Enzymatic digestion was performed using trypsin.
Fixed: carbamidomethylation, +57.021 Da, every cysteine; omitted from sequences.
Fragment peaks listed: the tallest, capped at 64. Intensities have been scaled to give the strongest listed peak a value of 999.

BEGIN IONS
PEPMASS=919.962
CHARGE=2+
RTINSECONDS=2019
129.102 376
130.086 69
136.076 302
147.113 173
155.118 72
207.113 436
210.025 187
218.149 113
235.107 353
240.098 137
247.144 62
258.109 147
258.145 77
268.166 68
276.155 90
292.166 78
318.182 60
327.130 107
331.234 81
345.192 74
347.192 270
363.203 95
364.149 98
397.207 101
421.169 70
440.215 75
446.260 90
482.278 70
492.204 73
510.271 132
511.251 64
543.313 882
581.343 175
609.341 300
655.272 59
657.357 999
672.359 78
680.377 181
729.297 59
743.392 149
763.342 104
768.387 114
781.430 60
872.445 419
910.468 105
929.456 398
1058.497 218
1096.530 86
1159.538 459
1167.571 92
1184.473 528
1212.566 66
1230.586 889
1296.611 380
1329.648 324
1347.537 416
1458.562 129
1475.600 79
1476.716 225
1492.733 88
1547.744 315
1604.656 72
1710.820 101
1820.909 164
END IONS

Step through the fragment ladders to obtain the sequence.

The precursor at m/z 919.962 with charge 2+ has a neutral mass of 1837.909 Da.

y series, reading in from the C-terminus, initial value water plus a proton (19.018):
y1 147.113: +128.095 = K
y2 276.155: +129.042 = E
y3 347.192: +71.037 = A
y4 446.260: +99.068 = V
y5 543.313: +97.053 = P
y6 672.359: +129.046 = E
y7 743.392: +71.033 = A
y8 872.445: +129.053 = E
y9 929.456: +57.011 = G
y10 1058.497: +129.041 = E
y11 1159.538: +101.041 = T
y12 1230.586: +71.048 = A
y13 1329.648: +99.062 = V
y14 1476.716: +147.068 = F
y15 1547.744: +71.028 = A
y16 1710.820: +163.076 = Y
Subtracting the last y ion from MH+: 128.10 = K

b-ion ladder, read starting at the N-terminus, from a single proton (1.007):
b2 292.166: +291.159 = a gap that fits K + Y (order open)
b3 363.203: +71.037 = A
b4 510.271: +147.068 = F
b5 609.341: +99.070 = V
b6 680.377: +71.036 = A
b7 781.430: +101.053 = T
b8 910.468: +129.038 = E
b(n) 1096.530: +186.062 = a gap that fits W, or A + D, or E + G (order open)
b(n) 1167.571: +71.041 = A
b(n) 1296.611: +129.040 = E
b(n) 1492.733: +196.122 = a gap that fits P + V (order open)
Taking water and the last b ion from MH+ leaves 328.17 = an unassigned stretch

Peptide match KYAFVATEGEAEPVAEK; calc. mass 1837.910 Da.

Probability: 0.99
Marked peaks: 129.102 y1-H2O, 130.086 y1-NH3, 136.076 Y immonium, 147.113 y1, 207.113 internal YA-CO, 235.107 internal YA, 240.098 internal GEA-H2O, 247.144 internal FV, 258.109 internal GEA, 258.145 y2-H2O, 268.166 internal PVA, 276.155 y2, 292.166 b2, 318.182 internal AFV, 345.192 b3-H2O, 347.192 y3, 363.203 b3, 397.207 internal AEPV, 446.260 y4, 482.278 a4, 510.271 b4, 543.313 y5, 581.343 a5, 609.341 b5, 672.359 y6, 680.377 b6, 743.392 y7, 781.430 b7, 872.445 y8, 910.468 b8, 929.456 y9, 1058.497 y10, 1096.530 b10, 1159.538 y11, 1167.571 b11, 1212.566 y12-H2O, 1230.586 y12, 1296.611 b12, 1329.648 y13, 1476.716 y14, 1492.733 b14, 1547.744 y15, 1710.820 y16